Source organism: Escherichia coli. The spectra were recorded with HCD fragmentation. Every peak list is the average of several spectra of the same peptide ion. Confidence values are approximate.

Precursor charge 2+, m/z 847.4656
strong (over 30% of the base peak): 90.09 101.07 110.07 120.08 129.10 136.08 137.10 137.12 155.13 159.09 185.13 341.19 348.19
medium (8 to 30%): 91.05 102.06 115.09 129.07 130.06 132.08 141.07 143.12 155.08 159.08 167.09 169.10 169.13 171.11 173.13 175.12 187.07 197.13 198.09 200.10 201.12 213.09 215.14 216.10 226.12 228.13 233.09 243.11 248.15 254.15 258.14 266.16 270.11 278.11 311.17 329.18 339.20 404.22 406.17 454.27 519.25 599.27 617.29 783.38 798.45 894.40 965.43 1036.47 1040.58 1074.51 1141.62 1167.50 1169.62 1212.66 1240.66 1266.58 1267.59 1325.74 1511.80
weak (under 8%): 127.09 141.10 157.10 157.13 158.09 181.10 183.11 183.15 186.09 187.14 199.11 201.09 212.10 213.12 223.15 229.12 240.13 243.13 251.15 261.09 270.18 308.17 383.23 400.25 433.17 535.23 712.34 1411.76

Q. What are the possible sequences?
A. YNQLIR[+10.0083]IEEALGEK[+8.0142]
Probability: 0.99

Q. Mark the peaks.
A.
* 101.07 = Q immonium
* 102.06 = E immonium
* 136.08 = Y immonium
* 137.12 = y1-H2O
* 155.13 = y1
* 261.09 = b2-NH3
* 266.16 = y2-H2O
* 278.11 = b2
* 341.19 = y3
* 406.17 = b3
* 454.27 = y4
* 519.25 = b4
* 798.45 = b6
* 1040.58 = b8
* 1141.62 = a9
* 1169.62 = b9
* 1212.66 = a10
* 1240.66 = b10

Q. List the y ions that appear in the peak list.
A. y1, y3 and y4.